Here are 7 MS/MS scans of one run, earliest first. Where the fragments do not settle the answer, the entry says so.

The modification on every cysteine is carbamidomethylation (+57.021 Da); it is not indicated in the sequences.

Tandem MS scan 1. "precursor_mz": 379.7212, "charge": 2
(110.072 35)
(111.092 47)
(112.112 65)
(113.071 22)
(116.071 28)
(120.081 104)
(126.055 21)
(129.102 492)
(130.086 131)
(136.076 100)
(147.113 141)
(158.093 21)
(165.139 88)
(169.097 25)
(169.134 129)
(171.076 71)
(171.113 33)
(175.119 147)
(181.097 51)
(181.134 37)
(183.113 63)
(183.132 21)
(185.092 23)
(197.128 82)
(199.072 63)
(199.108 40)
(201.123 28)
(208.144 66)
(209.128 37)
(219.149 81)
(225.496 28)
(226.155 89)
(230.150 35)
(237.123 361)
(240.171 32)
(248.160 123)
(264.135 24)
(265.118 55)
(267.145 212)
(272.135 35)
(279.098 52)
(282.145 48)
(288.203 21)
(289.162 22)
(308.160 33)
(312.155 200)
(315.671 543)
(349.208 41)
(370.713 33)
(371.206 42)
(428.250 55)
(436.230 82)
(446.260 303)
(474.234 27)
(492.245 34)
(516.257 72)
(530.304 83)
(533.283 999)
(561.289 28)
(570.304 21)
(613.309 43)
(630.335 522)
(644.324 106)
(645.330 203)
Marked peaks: no ion series assigned
ID: unknown
Neutral mass: 757.428 Da

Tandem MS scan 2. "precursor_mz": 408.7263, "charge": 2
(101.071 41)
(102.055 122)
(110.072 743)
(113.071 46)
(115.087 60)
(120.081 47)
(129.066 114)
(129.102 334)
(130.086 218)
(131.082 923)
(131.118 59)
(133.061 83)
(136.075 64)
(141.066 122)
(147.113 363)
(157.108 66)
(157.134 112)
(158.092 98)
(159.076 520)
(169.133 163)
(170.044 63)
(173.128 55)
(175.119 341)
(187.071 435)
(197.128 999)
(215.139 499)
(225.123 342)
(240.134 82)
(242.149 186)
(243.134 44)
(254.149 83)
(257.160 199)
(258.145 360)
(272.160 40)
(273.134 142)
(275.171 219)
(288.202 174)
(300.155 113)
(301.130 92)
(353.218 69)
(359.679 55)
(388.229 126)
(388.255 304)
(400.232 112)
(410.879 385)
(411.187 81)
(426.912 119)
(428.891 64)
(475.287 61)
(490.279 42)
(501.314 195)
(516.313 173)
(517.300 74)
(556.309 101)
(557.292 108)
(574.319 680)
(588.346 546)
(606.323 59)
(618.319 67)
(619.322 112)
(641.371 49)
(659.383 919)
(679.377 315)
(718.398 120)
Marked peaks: 147.113 y1 | 275.171 y2 | 388.255 y3 | 517.300 y4 | 574.319 y5 | 243.134 b2 | 300.155 b3 | 129.102 y1-18 | 130.086 y1-17 | 257.160 y2-18 | 258.145 y2-17 | 556.309 y5-18 | 557.292 y5-17 | 225.123 b2-18 | 411.187 b4-18 | 102.055 a1 | 215.139 a2 | 272.160 a3 | 101.071 immonium Q
ID: ELGEIQK [90%]
Calculated monoisotopic mass: 815.4389 Da; Neutral mass: 815.438 Da

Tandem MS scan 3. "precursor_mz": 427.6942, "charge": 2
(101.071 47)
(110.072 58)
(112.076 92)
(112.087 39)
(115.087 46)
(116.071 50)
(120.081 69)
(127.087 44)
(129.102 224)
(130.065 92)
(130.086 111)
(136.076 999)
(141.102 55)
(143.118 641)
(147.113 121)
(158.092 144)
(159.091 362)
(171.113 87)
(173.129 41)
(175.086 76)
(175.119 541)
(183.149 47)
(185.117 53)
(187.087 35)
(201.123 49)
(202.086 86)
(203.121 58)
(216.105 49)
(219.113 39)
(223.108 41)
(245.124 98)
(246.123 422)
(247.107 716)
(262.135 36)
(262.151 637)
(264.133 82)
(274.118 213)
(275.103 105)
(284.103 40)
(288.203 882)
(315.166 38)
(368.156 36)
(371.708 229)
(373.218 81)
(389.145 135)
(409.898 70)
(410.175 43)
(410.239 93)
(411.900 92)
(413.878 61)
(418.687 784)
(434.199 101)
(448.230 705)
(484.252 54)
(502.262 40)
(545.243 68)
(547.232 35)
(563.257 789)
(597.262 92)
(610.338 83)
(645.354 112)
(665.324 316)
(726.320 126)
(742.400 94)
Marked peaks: 175.119 y1 | 448.230 y3 | 563.257 y4 | 726.320 y5 | 158.092 y1-17 | 545.243 y4-18 | 274.118 b3-18 | 389.145 b4-18 | 101.071 a2 | 264.133 a3 | 418.687 p-18(2+) | 112.087 immonium R-17 | 136.076 immonium Y
ID: GAYDLCR [65%]
Neutral mass: 853.374 Da

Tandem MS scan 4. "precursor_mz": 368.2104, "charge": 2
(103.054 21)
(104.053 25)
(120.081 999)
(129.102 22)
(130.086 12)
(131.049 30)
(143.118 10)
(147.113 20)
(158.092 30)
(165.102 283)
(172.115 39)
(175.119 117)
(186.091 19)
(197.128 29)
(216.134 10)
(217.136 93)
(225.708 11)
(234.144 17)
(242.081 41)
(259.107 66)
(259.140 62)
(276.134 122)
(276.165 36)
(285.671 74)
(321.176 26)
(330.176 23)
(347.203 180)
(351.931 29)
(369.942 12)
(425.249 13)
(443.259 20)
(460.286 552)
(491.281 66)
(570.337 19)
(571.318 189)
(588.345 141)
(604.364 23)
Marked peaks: 147.113 y1 | 234.144 y2 | 321.176 y3 | 491.281 y5 | 604.364 y6 | 129.102 y1-18 | 130.086 y1-17 | 216.134 y2-18 | 217.136 a2 | 104.053 immonium M
ID: MIGLSSK [90%]
Calculated monoisotopic mass: 734.3997 Da; Neutral mass: 734.406 Da

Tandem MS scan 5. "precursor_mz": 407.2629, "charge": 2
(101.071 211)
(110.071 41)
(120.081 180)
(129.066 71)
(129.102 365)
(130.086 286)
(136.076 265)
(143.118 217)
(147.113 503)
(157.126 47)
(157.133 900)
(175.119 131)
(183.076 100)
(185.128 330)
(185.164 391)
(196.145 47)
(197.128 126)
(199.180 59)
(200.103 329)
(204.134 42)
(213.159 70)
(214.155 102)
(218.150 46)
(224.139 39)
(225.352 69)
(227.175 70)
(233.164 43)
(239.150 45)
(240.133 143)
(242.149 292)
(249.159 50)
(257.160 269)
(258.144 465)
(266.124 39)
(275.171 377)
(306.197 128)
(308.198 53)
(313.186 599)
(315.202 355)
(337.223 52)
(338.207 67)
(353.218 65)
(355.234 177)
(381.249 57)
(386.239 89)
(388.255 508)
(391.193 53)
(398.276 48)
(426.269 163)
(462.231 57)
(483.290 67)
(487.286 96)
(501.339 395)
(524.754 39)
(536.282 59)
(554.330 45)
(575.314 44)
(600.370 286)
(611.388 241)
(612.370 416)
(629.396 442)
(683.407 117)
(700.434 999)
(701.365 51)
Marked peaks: 147.113 y1 | 275.171 y2 | 388.255 y3 | 501.339 y4 | 629.396 y5 | 315.202 y5(2+) | 700.434 y6 | 185.128 b2 | 313.186 b3 | 426.269 b4 | 129.102 y1-18 | 130.086 y1-17 | 257.160 y2-18 | 258.144 y2-17 | 612.370 y5-17 | 683.407 y6-17 | 157.133 a2 | 398.276 a4 | 199.180 internal-IL-28 | 200.103 internal-AQ | 214.155 internal-QI-28 | 227.175 internal-IL | 242.149 internal-QI | 355.234 internal-QIL | 483.290 internal-QILQ | 101.071 immonium Q
ID: IAQILQK [95%]
Calculated monoisotopic mass: 812.5120 Da; Neutral mass: 812.511 Da

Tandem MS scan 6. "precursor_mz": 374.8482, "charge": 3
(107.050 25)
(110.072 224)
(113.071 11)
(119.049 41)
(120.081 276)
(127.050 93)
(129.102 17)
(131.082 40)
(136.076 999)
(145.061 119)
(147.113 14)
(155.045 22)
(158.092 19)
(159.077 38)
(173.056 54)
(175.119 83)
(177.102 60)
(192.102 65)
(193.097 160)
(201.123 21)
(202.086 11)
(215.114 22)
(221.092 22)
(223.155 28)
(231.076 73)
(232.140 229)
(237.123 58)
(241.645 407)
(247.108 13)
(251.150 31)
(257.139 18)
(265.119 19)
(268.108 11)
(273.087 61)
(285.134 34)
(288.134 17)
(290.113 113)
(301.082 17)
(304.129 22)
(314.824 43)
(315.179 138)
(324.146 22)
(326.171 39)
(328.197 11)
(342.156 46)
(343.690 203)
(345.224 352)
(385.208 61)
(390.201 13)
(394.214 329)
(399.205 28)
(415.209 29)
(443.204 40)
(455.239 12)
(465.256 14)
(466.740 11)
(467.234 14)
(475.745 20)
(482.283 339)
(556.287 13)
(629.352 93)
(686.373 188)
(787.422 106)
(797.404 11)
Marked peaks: 175.119 y1 | 232.140 y2 | 345.224 y3 | 482.283 y4 | 241.645 y4(2+) | 629.352 y5 | 315.179 y5(2+) | 686.373 y6 | 343.690 y6(2+) | 787.422 y7 | 394.214 y7(2+) | 475.745 y8(2+) | 173.056 b2 | 158.092 y1-17 | 215.114 y2-17 | 328.197 y3-17 | 465.256 y4-17 | 385.208 y7-18(2+) | 466.740 y8-18(2+) | 467.234 y8-17(2+) | 155.045 b2-18 | 145.061 a2 | 131.082 internal-TG-28 | 159.077 internal-TG | 193.097 internal-GY-28 | 221.092 internal-GY | 223.155 internal-HI-28 | 237.123 internal-YT-28 | 247.108 internal-YT-18 | 251.150 internal-HI | 257.139 internal-FH-28 | 265.119 internal-YT | 285.134 internal-FH | 342.156 internal-GFH | 443.204 internal-TGFH | 455.239 internal-GFHI | 110.072 immonium H | 120.081 immonium F | 136.076 immonium Y
ID: DGYTGFHIGR [99%]
Calculated monoisotopic mass: 1121.5254 Da; Neutral mass: 1121.523 Da

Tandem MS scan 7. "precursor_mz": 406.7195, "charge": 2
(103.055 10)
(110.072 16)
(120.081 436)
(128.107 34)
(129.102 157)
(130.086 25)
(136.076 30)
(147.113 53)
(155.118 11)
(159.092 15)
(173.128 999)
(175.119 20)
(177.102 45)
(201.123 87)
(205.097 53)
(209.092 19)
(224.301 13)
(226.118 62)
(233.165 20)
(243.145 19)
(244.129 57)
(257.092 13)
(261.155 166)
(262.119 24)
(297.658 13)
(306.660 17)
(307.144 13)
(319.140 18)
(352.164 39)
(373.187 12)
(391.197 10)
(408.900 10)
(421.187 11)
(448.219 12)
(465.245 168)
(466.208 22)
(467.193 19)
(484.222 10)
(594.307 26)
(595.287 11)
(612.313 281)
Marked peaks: 147.113 y1 | 261.155 y2 | 465.245 y4 | 612.313 y5 | 306.660 y5(2+) | 201.123 b2 | 129.102 y1-18 | 130.086 y1-17 | 243.145 y2-18 | 244.129 y2-17 | 391.197 y3-17 | 448.219 y4-17 | 595.287 y5-17 | 173.128 a2 | 177.102 internal-FG-28 | 205.097 internal-FG | 262.119 internal-FN | 319.140 internal-GFN | 352.164 internal-FGF | 466.208 internal-FGFN | 120.081 immonium F
ID: SLFGFNK [75%]
Neutral mass: 811.424 Da

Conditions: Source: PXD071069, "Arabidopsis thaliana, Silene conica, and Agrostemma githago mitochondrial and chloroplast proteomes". Experimental condition: organism: Arabidopsis thaliana; strain: Col-0; material: purified chloroplasts from rosette leaves; time: about 9 weeks after sowing; medium: potting mix, short day (10 h light); extract: PreOmics iST lysis, S-trap tryptic digest. The proteins were cleaved with trypsin. Data were collected with HCD fragmentation on Q Exactive HF.